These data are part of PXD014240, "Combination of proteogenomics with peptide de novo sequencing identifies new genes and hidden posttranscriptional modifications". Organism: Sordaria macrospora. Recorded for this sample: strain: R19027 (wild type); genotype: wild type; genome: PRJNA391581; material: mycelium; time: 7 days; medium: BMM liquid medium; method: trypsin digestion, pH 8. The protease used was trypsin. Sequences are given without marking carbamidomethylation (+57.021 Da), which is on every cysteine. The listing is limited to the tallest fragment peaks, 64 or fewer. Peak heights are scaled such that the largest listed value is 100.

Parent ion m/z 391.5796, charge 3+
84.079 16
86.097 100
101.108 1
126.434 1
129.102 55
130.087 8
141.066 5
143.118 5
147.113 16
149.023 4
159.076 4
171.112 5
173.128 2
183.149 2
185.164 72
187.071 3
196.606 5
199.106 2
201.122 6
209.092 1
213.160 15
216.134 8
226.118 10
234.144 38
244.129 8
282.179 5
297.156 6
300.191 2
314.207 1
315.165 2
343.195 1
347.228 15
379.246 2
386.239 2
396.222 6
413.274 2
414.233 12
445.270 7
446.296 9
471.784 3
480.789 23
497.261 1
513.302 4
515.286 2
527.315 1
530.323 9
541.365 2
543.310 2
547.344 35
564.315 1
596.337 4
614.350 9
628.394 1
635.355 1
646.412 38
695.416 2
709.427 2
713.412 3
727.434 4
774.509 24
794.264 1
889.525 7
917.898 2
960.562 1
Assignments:
Imm-L/I 86.097
Imm-K 101.108
y1-H2O 129.102
y1-NH3 130.087
internal VA-CO 143.118
y1 147.113
internal AD-CO 159.076
internal VA 171.112
internal VT-CO 173.128
a2 185.164
internal AD 187.071
internal VT 201.122
b2 213.160
y2-H2O 216.134
y2 234.144
internal DK 244.129
internal VTV-H2O 282.179
internal VTV 300.191
internal TVI 314.207
internal ADK 315.165
internal DKV 343.195
y3 347.228
y7-NH3(2+) 379.246
internal VTVI 413.274
internal VADK 414.233
y8(2+) 445.270
y4 446.296
y9-H2O(2+) 471.784
y9(2+) 480.789
b5 527.315
y10(2+) 530.323
y5 547.344
y6 646.412
b7-H2O 709.427
b7 727.434
y7 774.509
y8 889.525
y9 960.562
Best hit: LVADKVTVISK, probability 99%
PTMs: none; Formula: C53H97N13O16; Theoretical neutral mass: 1171.7176 Da; Share of listed intensity explained: 85%; Source protein: Histidine kinase/HSP90-like ATPase domain-containing protein (SMACR_04445, A0A8S8ZWW4); Location: 130-140; Species: Sordaria macrospora